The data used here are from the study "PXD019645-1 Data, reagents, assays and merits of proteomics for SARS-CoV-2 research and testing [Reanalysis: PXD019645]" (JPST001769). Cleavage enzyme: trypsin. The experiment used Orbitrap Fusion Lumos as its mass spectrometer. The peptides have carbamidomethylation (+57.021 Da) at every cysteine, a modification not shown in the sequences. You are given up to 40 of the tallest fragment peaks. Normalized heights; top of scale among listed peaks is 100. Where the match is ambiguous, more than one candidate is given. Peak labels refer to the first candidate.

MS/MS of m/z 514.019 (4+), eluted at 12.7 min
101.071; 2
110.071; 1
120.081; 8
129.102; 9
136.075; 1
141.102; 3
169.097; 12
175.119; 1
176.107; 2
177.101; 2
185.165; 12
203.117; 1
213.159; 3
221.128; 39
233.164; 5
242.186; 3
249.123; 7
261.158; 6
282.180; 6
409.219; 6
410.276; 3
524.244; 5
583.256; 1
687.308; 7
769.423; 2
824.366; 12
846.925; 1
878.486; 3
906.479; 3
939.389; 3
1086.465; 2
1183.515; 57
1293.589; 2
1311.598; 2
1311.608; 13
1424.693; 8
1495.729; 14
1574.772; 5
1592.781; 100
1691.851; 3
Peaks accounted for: 110.071 = immonium H | 120.081 = immonium F | 136.075 = immonium Y | 141.102 = int. PA-CO | 169.097 = int. PA | 175.119 = y1 | 185.165 = int. IV-CO | 213.159 = int. IV | 221.128 = a2 | 233.164 = int. FI-CO | 242.186 = int. IK | 249.123 = b2 | 261.158 = int. FI | 282.180 = int. PAI | 409.219 = y3 | 410.276 = int. PAIK | 524.244 = y4 | 583.256 = y9-H2O 2+ | 687.308 = y5 | 824.366 = y6 | 939.389 = y7 | 1086.465 = y8 | 1183.515 = y9 | 1293.589 = y10-H2O | 1311.608 = y10 | 1424.693 = y11 | 1495.729 = y12 | 1574.772 = y13-H2O | 1592.781 = y13 | 1691.851 = y14
Best candidate: TFIVPAIKPFDHYDFSR
How sure: very strong, 99%
Competing matches: none
Formula: C99H141N23O25; Share of listed intensity explained: 93%; Bond coverage: 14 of 16; Neutral mass: 2052.047 Da